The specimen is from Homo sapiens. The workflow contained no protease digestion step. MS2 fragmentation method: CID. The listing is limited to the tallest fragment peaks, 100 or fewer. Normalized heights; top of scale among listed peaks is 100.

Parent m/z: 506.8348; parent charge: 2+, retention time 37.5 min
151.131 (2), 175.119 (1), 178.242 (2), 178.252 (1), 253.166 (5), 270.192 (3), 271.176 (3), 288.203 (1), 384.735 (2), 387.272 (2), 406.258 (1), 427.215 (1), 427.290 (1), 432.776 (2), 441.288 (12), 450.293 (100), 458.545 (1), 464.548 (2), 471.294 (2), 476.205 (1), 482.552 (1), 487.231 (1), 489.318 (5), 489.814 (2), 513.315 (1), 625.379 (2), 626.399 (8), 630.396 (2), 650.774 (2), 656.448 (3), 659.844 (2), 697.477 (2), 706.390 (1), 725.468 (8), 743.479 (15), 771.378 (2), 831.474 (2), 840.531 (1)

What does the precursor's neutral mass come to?
1011.655 Da; that is (m/z − 1.00728) times 2.

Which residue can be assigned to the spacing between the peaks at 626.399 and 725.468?
Peak-to-peak difference 99.069; matches valine (V), residue mass 99.068.

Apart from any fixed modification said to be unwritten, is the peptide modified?
No, nothing to report.

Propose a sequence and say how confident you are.
#1 LRSGVIVRL | high

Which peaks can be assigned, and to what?
- 253.166: b2-NH3
- 270.192: b2
- 271.176: y2-NH3
- 288.203: y2
- 387.272: y3
- 432.776: b8-NH3++
- 441.288: b8++
- 450.293: y8++
- 513.315: b5
- 626.399: b6
- 656.448: y6
- 697.477: a7
- 725.468: b7
- 743.479: y7

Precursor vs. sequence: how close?
theoretical_mz=506.8349; error=-0.2 ppm.

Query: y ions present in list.
y2, y3, y6, y7 and y8.

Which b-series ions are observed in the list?
b2, b5, b6, b7 and b8.